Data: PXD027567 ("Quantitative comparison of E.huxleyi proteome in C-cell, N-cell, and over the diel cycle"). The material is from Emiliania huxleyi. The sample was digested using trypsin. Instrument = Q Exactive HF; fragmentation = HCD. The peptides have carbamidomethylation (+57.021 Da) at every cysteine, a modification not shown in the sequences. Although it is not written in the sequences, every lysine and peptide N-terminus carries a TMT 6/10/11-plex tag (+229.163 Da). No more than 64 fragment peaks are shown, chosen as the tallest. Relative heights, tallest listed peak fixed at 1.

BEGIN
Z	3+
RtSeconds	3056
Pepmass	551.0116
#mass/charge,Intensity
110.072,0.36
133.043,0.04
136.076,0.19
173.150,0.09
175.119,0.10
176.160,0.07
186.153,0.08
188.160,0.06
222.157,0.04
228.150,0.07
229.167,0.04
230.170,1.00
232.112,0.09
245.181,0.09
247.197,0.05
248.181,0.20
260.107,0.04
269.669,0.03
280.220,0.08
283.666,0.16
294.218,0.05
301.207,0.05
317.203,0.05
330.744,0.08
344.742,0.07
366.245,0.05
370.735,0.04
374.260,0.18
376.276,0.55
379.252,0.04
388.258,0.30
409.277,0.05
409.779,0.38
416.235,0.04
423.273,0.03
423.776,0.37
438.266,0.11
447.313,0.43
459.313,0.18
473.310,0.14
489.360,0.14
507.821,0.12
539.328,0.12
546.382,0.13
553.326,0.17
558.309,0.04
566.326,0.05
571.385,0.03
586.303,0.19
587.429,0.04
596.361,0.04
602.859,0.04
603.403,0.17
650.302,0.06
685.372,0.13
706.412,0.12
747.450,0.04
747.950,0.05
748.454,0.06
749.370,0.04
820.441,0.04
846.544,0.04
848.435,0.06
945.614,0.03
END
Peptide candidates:
1) KTSAVCVAK	0.99
Mods: only the fixed ones; Mass error: +1.4 ppm; Explained intensity: 44%; Observed mass: 1650.013 Da
Annotation: imm. C(cam) 133.043, cleaved tag 230.170, b(1)^2 294.218, b(2)^2 344.742, y(1) 376.276, b(3)-H2O^2 379.252, b(3)^2 388.258, b(4)^2 423.776, y(2) 447.313, b(5)^2 473.310, y(3) 546.382, b(6)^2 553.326, b(1) 587.429, b(7)^2 602.859, y(4) 706.412, b(4) 846.544, b(5) 945.614